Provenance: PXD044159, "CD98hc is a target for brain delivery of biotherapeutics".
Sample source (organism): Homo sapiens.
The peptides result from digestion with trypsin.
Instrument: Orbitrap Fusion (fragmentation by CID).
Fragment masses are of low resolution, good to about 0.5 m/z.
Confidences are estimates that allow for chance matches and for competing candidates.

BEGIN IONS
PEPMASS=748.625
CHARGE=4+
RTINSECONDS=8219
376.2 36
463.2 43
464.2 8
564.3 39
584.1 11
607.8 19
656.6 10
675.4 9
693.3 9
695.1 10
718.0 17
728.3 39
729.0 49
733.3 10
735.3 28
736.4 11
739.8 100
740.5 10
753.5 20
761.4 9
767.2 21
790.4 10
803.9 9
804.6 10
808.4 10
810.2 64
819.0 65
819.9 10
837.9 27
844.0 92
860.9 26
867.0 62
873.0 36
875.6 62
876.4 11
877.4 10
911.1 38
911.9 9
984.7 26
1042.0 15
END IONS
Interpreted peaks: b(13)++ (819.0), b(14)++ (875.6), y(2)+ (463.2), y(3)+ (564.3), b(15)++ (911.1), y(1)+ (376.2), b(16)++ (984.7), b(12)++ (753.5), b(11)++ (718.0), b(17)++ (1042.0), y(5)+ (808.4), y(5)-H2O+ (790.4), y(4)-H2O+ (675.4), y(4)+ (693.3), y(2)+ isotope (464.2)
Best candidate: [TMT6plex]-DQLEAHIQAAQAMLAM[Oxidation]DTDETSK[TMT6plex]
ID confidence: firm, 99%
Mods: a TMT 6/10/11-plex tag on the N-terminus, oxidation on M16 and a TMT 6/10/11-plex tag on K23; Chemical formula: C119[13C]8H209N31[15N]2O45S2; Matched intensity: 37%; Cleavages seen: 12 of 22; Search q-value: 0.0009; Source protein: Laminin subunit alpha-5 (LAMA5, O15230); Protein's organism: Homo sapiens; Measured neutral mass: 2990.471 Da